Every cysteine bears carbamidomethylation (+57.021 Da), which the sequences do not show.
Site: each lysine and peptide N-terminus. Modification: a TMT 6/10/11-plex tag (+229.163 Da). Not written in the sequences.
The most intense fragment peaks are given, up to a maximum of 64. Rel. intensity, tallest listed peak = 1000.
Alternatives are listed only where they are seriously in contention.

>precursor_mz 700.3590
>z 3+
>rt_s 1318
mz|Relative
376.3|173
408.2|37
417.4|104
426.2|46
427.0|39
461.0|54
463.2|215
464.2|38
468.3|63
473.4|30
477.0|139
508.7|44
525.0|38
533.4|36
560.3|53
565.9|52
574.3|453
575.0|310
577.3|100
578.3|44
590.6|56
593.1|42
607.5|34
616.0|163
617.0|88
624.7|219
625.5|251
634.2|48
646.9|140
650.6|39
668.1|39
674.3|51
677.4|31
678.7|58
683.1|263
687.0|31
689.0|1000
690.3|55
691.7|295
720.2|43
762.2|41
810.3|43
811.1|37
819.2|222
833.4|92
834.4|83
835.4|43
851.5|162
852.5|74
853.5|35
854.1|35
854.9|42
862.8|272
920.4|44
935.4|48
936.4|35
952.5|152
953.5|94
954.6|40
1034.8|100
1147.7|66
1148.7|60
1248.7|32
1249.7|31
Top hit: CATGTLSNLTCNNSK
Assignment confidence: 0.99
Mods: only the fixed ones
Mass error: -0.0 ppm
Intensity explained: 50%
Bonds covered: 10 of 14
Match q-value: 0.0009
From protein: Junction plakoglobin (JUP, P14923)
Residues: 410-424
Neutral mass: 2098.055 Da
Peptide ends: one end was not made by the enzyme
Fragment annotation: 376.3 is y1 | 463.2 is y2 | 577.3 is y3 | 691.7 is y4 | 851.5 is y5 | 952.5 is y6 | 477.0 is y6^2+ | 533.4 is y7^2+ | 590.6 is y8^2+ | 690.3 is y10^2+ | 720.2 is b5 | 833.4 is b6 | 920.4 is b7 | 1147.7 is b9 | 574.3 is b9^2+ | 1248.7 is b10 | 819.2 is b13^2+ | 862.8 is b14^2+ | 616.0 is b10-H2O^2+ | 417.4 is b6^2+ or y5-H2O^2+ | 624.7 is b10^2+ or y9-H2O^2+ | 464.2 is y2 isotope | 578.3 is y3 isotope | 852.5 is y5 isotope | 953.5 is y6 isotope | 1148.7 is b9 isotope | 1249.7 is b10 isotope

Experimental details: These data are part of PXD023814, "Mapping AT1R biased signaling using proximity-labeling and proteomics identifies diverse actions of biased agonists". Biological source: Homo sapiens. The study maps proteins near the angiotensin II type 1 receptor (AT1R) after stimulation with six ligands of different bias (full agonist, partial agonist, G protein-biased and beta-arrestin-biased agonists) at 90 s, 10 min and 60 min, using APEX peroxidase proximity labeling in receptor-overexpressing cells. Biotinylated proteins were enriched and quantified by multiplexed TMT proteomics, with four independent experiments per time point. Experimental condition: material: cells (streptavidin-enriched proximity-labeled proteins); genotype: doxycycline-inducible AT1R-APEX overexpression; extract: biotin-streptavidin enrichment; method: TMT multiplexed labeling, Orbitrap. The protease here was trypsin. Which fragmentation method? CID. The fragment scans are low resolution (about ±0.5 m/z).